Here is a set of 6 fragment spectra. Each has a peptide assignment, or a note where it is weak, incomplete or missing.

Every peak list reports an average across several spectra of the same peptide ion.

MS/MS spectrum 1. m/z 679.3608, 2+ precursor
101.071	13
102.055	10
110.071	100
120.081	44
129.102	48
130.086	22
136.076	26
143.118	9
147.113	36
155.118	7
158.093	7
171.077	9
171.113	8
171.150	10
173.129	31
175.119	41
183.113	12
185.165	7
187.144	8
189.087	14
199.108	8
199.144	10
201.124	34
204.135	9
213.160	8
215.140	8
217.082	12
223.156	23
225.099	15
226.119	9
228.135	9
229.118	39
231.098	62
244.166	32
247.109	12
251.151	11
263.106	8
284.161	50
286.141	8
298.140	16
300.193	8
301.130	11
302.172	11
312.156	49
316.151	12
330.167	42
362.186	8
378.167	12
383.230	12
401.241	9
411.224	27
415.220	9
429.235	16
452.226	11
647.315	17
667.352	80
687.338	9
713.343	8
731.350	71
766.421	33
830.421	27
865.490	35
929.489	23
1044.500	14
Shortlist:
1) LDTVVVPTNRPM[Oxidation], probability 98%
Bonds covered: 6 of 11 | Taxon: Escherichia coli
Ions assigned: y1-CH4SO at 102.055 | y2-CH4SO at 199.108 | a2 at 201.124 | b2 at 229.118 | y2 at 263.106 | internal-DTV-H2O at 298.140 | internal-TVV at 300.193 | a3 at 302.172 | b3-H2O at 312.156 | internal-DTV at 316.151 | b3 at 330.167 | a4 at 401.241 | b4-H2O at 411.224 | internal-DTVV at 415.220 | b4 at 429.235 | y6-CH4SO at 667.352 | y6-H2O at 713.343 | y6 at 731.350 | y7-CH4SO at 766.421 | y7 at 830.421 | y8-CH4SO at 865.490 | y8 at 929.489

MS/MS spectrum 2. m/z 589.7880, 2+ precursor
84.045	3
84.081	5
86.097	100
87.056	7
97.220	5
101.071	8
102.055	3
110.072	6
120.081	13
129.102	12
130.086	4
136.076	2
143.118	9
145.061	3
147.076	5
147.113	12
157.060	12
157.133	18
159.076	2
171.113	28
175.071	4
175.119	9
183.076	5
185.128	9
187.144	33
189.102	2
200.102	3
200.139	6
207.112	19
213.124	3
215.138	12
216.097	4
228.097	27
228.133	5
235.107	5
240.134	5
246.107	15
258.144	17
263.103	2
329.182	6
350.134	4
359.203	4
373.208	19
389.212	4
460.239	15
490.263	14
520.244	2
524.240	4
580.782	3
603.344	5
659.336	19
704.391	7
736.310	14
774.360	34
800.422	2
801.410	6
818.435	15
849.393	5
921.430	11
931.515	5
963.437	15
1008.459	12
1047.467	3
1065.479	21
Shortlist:
1) LGSFDAQSPEK, probability 99%
Bonds covered: 8 of 10 | Taxon: Escherichia coli
Ions assigned: Imm-E-H2O at 84.045 | Imm-K-NH3 at 84.081 | Imm-L/I at 86.097 | Imm-Q at 101.071 | Imm-E at 102.055 | Imm-F at 120.081 | y1-H2O at 129.102 | y1-NH3 at 130.086 | a2 at 143.118 | internal-GS at 145.061 | y1 at 147.113 | b2 at 171.113 | internal-AQ at 200.102 | internal-SF-CO at 207.112 | internal-QS at 216.097 | internal-SF at 235.107 | b3-H2O at 240.134 | b3 at 258.144 | internal-FD at 263.103 | internal-SFD at 350.134 | y3 at 373.208 | y4 at 460.239 | b5 at 520.244 | y10-H2O 2+ at 524.240 | p-H2O 2+ at 580.782 | y6 at 659.336 | y7 at 774.360 | y8 at 921.430 | y9 at 1008.459 | y10-H2O at 1047.467 | y10 at 1065.479

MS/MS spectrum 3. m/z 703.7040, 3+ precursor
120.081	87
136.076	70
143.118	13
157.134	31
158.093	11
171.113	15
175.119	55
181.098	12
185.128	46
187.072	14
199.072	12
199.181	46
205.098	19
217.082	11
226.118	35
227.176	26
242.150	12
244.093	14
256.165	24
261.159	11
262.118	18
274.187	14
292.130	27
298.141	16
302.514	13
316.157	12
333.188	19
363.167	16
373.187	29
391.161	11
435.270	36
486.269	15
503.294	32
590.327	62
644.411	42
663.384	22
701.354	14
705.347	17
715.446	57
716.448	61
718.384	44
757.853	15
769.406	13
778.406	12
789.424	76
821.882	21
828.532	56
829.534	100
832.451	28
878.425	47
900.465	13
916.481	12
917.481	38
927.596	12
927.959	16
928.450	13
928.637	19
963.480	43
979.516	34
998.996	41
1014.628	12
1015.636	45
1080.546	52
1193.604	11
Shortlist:
1) LLETSPQFIYQAQSGLTGR, probability 99%
Bonds covered: 11 of 18 | Taxon: Escherichia coli
Ions assigned: Imm-F at 120.081 | Imm-Y at 136.076 | y1-NH3 at 158.093 | y1 at 175.119 | a2 at 199.181 | b2 at 227.176 | y3-NH3 at 316.157 | y3 at 333.188 | internal-YQA at 363.167 | internal-PQF at 373.187 | y5-NH3 at 486.269 | y5 at 503.294 | y6 at 590.327 | y7-NH3 at 701.354 | y7 at 718.384 | b7 at 769.406 | y8 at 789.424 | b8 at 916.481 | y9 at 917.481 | y10 at 1080.546

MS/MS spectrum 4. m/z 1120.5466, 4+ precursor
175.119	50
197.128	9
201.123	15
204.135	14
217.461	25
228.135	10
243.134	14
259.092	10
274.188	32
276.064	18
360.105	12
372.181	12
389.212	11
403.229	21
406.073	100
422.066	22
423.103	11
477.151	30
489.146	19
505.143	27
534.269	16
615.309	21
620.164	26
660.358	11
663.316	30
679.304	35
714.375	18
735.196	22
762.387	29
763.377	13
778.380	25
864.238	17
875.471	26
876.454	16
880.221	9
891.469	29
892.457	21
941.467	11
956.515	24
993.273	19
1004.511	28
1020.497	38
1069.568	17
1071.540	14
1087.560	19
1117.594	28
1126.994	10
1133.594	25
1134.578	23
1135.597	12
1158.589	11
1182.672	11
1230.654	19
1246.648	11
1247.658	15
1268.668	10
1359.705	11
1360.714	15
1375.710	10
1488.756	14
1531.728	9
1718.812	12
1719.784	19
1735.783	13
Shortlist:
1) LGGDDGKTEVVDIDGKTYDSADLN[Deamidated]GGNLQTGLTAGGEALTAVANGK, probability 50%
2) LGGDDGKTEVVDIDGKTYDSADLNGGN[Deamidated]LQTGLTAGGEALTAVANGK, probability 10%
3) anything else, probability 40%
Ions assigned, assuming the first: y2 at 204.135 | b3 at 228.135 | y4-NH3 at 372.181 | y4 at 389.212 | y7 at 660.358 | y10-NH3 at 956.515 | y12-H2O at 1069.568 | b11 at 1071.540 | y12 at 1087.560 | y13 at 1158.589

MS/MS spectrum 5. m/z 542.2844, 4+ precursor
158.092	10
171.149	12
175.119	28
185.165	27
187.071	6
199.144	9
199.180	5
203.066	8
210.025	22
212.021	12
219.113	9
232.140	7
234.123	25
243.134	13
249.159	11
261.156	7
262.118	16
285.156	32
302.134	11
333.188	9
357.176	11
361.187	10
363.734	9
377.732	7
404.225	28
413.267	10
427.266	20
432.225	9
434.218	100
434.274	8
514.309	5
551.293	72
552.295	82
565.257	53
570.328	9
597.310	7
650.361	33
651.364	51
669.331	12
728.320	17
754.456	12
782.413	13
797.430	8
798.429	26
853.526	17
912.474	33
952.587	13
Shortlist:
1) KRGIDALVVIGGDGSYMGAMR, probability 90%
Bonds covered: 8 of 20 | Taxon: Escherichia coli
Ions assigned: y1-NH3 at 158.092 | y1 at 175.119 | internal-GIDA at 357.176 | b7 2+ at 377.732 | b8 2+ at 427.266 | y4 at 434.218 | y5 at 565.257 | b18 3+ at 597.310 | y6 at 728.320 | b7 at 754.456 | b8 at 853.526 | b9 at 952.587

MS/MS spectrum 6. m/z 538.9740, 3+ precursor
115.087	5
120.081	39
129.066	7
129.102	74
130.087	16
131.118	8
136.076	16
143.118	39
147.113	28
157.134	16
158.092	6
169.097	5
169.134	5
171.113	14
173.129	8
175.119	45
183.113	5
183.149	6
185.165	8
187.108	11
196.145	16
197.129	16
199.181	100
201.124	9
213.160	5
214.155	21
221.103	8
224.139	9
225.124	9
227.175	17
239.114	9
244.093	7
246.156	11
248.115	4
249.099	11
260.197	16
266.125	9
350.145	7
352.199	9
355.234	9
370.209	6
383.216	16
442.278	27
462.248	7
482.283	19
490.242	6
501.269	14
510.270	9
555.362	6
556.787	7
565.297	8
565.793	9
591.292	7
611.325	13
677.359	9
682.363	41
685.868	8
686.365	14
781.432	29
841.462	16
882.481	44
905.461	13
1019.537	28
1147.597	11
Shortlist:
1) LIQIQHTVAEVHAR, probability 99%
Bonds covered: 12 of 13 | Taxon: Escherichia coli
Ions assigned: internal-VA-CO at 143.118 | y1-NH3 at 158.092 | internal-VA at 171.113 | internal-TV-CO at 173.129 | y1 at 175.119 | internal-TV-H2O at 183.113 | a2 at 199.181 | internal-TV at 201.124 | internal-HT-H2O at 221.103 | b2 at 227.175 | internal-HT at 239.114 | y2 at 246.156 | internal-QH at 266.125 | b3 at 355.234 | internal-QIQ at 370.209 | y3 at 383.216 | y4 at 482.283 | y9-H2O 2+ at 501.269 | y9 2+ at 510.270 | y10-H2O 2+ at 565.297 | y10-NH3 2+ at 565.793 | y5 at 611.325 | y6 at 682.363 | y12-H2O 2+ at 685.868 | y12-NH3 2+ at 686.365 | y7 at 781.432 | y8 at 882.481 | y9 at 1019.537 | y10 at 1147.597

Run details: Species of origin: Escherichia coli. Peptide fragmentation: HCD.